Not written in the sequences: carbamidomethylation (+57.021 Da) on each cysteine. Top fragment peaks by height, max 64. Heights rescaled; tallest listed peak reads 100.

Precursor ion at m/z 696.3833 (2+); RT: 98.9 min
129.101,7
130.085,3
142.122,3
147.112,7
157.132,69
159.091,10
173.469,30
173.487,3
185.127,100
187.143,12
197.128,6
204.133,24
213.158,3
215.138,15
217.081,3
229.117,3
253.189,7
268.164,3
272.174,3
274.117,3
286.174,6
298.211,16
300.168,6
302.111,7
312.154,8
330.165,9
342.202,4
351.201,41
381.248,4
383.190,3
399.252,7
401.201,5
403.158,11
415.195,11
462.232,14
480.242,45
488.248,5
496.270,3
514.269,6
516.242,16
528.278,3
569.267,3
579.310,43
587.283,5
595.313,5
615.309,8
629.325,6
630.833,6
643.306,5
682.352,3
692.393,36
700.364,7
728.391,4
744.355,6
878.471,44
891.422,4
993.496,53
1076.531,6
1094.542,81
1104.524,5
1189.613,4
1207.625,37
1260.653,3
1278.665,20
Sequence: LALTDWLVEFGK (99%)
Elemental formula: C67H102N14O18
Calculated mass: 1390.7497 Da
Precursor mass error: +1.7 ppm
Interpreted peaks: 147.112: y1 +K; 204.133: y2 +G; 351.201: y3 +F; 480.242: y4 +E; 579.310: y5 +V; 692.393: y6 +L; 878.471: y7 +W; 993.496: y8 +D; 1094.542: y9 +T; 1207.625: y10 +L; 1278.665: y11 +A; 185.127: b2 +LA; 298.211: b3 +L; 700.364: b6 +TDW; 129.101: y1-H2O; 130.085: y1-NH3; 462.232: y4-H2O; 488.248: y8-H2O^2; 1076.531: y9-H2O; 1189.613: y10-H2O; 595.313: y10-H2O^2; 1260.653: y11-H2O; 630.833: y11-H2O^2; 381.248: b4-H2O; 496.270: b5-H2O; 682.352: b6-H2O; 157.132: a2; 187.143: int LT-CO; 197.128: int LT-H2O; 213.158: int LV; 215.138: int LT; 217.081: int TD; 229.117: int VE; 268.164: int ALT-H2O; 272.174: int WL-CO; 274.117: int DW-CO; 286.174: int ALT; 300.168: int WL; 302.111: int DW; 312.154: int LTD-H2O; 330.165: int LTD; 342.202: int LVE; 401.201: int ALTD; 403.158: int TDW; 415.195: int DWL; 516.242: int LTDW; 528.278: int WLVE; 159.091: Imm-W

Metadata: organism=Labeo rohita. Experimental condition: material: intestine tissue; treatment: vehicle (PBS injection); time: 48 hours post infection. Peptides were produced with trypsin as the protease. Measured on Orbitrap Fusion (HCD).